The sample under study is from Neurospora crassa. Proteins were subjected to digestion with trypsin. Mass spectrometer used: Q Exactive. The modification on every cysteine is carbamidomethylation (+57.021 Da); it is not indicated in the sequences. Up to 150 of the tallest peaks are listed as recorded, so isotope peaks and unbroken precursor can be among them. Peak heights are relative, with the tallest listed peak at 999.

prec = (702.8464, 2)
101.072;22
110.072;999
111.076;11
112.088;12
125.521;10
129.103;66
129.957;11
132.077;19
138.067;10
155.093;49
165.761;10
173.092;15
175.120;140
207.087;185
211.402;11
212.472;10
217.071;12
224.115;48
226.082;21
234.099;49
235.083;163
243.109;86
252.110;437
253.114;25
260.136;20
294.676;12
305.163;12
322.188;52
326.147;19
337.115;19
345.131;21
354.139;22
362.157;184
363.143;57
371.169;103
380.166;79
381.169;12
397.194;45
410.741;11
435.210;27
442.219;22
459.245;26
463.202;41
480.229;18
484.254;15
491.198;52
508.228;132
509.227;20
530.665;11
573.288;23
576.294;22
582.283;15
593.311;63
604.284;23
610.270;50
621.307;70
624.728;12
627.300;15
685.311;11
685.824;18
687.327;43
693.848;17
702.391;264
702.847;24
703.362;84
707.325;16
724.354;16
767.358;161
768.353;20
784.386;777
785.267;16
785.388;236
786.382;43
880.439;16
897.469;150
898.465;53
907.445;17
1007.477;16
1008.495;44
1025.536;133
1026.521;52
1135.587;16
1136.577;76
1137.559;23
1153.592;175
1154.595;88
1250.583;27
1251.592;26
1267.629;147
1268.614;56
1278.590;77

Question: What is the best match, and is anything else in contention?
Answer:
#1 HNQQIPNNHFR | 99%

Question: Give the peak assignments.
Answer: 175.12 y1, 322.19 y2, 459.25 y3, 573.29 y4, 687.33 y5, 784.39 y6, 897.47 y7, 1025.54 y8, 1153.59 y9, 1267.63 y10, 252.11 b2, 380.17 b3, 508.23 b4, 621.31 b5, 305.16 y2-17, 442.22 y3-17, 767.36 y6-17, 880.44 y7-17, 1008.50 y8-17, 1136.58 y9-17, 1250.58 y10-17, 234.10 b2-18, 235.08 b2-17, 362.16 b3-18, 363.14 b3-17, 491.20 b4-17, 604.28 b5-17, 224.12 a2, 480.23 a4, 693.85 precursor-18^2, 702.85 precursor^2, 243.11 NQ internal, 326.15 PNN internal, 371.17 NQQ internal, 463.20 PNNH internal, 484.25 NQQI internal, 610.27 PNNHF internal, 101.07 imm. Q, 110.07 imm. H, 112.09 imm. R-17, 111.08 imm. H isotope, 253.11 b2 isotope, 381.17 b3 isotope, 509.23 b4 isotope, 785.39 y6 isotope, 898.47 y7 isotope, 1154.60 y9 isotope, 1251.59 y10-17 isotope